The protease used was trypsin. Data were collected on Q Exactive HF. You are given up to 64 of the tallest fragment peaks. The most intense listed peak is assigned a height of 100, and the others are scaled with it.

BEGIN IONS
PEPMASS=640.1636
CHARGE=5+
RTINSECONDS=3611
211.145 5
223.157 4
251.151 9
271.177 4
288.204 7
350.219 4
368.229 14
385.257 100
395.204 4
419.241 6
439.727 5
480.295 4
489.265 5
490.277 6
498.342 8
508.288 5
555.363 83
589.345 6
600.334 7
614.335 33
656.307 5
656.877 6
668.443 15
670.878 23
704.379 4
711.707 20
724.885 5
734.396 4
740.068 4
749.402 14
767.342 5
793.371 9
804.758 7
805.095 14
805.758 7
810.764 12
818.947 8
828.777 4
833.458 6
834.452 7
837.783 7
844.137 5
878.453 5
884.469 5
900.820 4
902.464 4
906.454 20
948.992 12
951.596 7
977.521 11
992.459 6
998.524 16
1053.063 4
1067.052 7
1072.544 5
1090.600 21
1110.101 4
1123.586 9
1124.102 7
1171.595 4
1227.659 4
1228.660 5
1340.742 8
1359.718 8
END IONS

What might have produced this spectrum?
#1 LGSHINQQVIHLPAQMEVHLPSVLGIPIR - near certain, 99%

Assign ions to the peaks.
211.145 = int. LP; 223.157 = int. HI-CO; 251.151 = int. HI; 271.177 = y2-NH3; 288.204 = y2; 350.219 = int. VIH; 368.229 = y3-NH3; 385.257 = y3; 395.204 = b4; 419.241 = int. HLPA; 439.727 = b8++; 480.295 = a5; 489.265 = b9++; 490.277 = b5-H2O; 498.342 = y4; 508.288 = b5; 555.363 = y5; 614.335 = b11++; 656.307 = int. PAQMEV; 668.443 = y6; 670.878 = b12++; 711.707 = b19+++; 749.402 = b20+++; 810.764 = b22+++; 818.947 = b15++; 878.453 = b8; 884.469 = b16++; 948.992 = b17++; 951.596 = y9; 977.521 = b9; 998.524 = b18++; 1067.052 = b19++; 1090.600 = b10; 1123.586 = b20++; 1227.659 = b11; 1228.660 = b11 iso1; 1340.742 = b12

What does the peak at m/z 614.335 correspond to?
At m/z 614.335 the ion is b11++, which denotes the first 11 residues (LGSHINQQVIH), charge 2+.

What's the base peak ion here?
m/z 385.257 is labelled y3, which refers to the last 3 residues (PIR), charge 1+.

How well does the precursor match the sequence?
The calculated value is m/z 640.1613, and the resulting error is +3.5 ppm.

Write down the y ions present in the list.
y2, y3, y4, y5, y6 and y9.